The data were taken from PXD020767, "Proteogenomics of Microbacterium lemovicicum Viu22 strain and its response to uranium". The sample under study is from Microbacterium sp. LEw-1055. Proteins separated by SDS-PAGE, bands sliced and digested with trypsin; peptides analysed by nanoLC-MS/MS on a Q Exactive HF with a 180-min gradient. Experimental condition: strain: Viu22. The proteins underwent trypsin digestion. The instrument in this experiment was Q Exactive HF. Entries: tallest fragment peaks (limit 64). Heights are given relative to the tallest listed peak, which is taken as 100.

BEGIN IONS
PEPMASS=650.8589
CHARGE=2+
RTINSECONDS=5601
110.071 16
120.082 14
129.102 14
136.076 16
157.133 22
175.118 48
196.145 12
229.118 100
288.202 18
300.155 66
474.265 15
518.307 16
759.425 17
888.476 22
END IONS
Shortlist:
1. IDALEATIGELR | confident
Molecular formula: C56H97N15O20
Theoretical neutral mass: 1299.7034 Da
Matched intensity: 68%
Backbone bonds with an ion: 6 of 11
Order taken from the database: I1-D2, E5-I8, G9-E10
Peak assignments: 229.118 -> b2+, 300.155 -> b3+, 175.118 -> y1+, 888.476 -> y8+, 288.202 -> y2+, 474.265 -> y4+